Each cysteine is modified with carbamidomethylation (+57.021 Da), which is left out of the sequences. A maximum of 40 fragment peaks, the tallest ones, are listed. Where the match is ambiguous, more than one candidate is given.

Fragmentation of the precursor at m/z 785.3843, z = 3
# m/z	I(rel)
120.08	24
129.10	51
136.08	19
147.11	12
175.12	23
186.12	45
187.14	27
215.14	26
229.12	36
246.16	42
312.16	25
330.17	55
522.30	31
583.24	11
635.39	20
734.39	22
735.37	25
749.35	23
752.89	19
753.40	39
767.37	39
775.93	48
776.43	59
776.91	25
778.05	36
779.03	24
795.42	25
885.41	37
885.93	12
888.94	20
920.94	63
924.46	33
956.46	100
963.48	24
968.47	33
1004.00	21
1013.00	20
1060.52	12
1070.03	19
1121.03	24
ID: IDTIAADESFTQVDIGDRIM(ox)K
Match confidence: 0.90
Modified residues: oxidation on M20; Monoisotopic mass: 2353.1471 Da; From protein: Ephrin type-A receptor 4 (EPHA4, P54764); Species: Homo sapiens; Measured neutral mass: 2353.131 Da; Residues whose order the peaks leave open: D7-V13, D14-I15, G16-M20
Explained peaks:
120.08  F immonium
129.10  y1-H2O
147.11  y1
229.12  b2
312.16  b3-H2O
330.17  b3
735.37  y6
885.41  y15++
888.94  y16-CH4SO++
920.94  y16++
924.46  y17-CH4SO++
956.46  y17++
963.48  y8
1004.00  y18-H2O++
1013.00  y18++
1121.03  y20++

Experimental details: In terms of species, the sample is from Homo sapiens. Conditions of this sample: material: cultured breast cancer cells; fraction: 01. The sample was digested using trypsin. Which fragmentation method? HCD.